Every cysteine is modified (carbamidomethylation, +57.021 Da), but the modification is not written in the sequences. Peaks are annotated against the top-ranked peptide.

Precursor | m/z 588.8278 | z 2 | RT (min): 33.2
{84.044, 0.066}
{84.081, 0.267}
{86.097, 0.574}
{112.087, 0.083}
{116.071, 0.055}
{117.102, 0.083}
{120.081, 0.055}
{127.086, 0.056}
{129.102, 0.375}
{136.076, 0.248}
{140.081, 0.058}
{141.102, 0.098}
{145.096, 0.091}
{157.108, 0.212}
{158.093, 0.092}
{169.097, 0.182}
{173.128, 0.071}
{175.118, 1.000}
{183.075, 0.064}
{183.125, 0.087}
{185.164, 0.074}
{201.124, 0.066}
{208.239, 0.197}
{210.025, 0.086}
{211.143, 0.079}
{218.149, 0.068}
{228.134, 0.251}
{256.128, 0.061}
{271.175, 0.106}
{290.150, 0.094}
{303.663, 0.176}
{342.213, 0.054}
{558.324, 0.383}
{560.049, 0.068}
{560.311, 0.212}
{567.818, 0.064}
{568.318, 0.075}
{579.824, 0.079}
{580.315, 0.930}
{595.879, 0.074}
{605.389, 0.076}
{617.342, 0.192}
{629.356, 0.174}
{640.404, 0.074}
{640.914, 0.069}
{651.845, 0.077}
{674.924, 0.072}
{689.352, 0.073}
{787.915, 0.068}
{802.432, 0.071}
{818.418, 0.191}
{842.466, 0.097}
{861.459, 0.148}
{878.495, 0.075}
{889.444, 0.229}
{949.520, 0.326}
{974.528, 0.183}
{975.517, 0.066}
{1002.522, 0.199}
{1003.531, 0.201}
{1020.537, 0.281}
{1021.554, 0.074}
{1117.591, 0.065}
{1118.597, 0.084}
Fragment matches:
| m/z | ion |
|---|---|
| 84.044 | immonium E-18 |
| 86.097 | immonium L/I |
| 112.087 | immonium R-17 |
| 120.081 | immonium F |
| 157.108 | y1-18 |
| 158.093 | y1-17 |
| 175.118 | y1 |
| 271.175 | y2-17 |
| 342.213 | y3-17 |
| 560.311 | y5 |
| 579.824 | precursor-18^2 |
| 580.315 | precursor-17^2 |
| 617.342 | b5 |
| 689.352 | y6 |
| 802.432 | y7 |
| 818.418 | b7 |
| 889.444 | b8 |
| 949.520 | y8 |
| 974.528 | a9 |
| 1002.522 | b9 |
| 1003.531 | y9-17 |
| 1020.537 | y9 |
Assignment: RAFIESNALR
Confidence in the match: confident, 99%
Modified residues: none; Chemical formula: C51H85N17O15; Monoisotopic mass: 1175.6411 Da; Precursor mass error: -0.0 ppm; Share of listed intensity explained: 53%; Bond coverage: 8 of 9; Observed mass: 1175.641 Da

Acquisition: Sample: Burkholderia sp. H5.7(2011). The sample: strain: SRS-46; genome: SAMN08567954; material: cells; treatment: untreated (no uranium); dose: 0 µM uranium; time: 1 day; medium: 4 M medium with 0.04% yeast extract. Protease for the digest: trypsin. The experiment used Q Exactive as its mass spectrometer.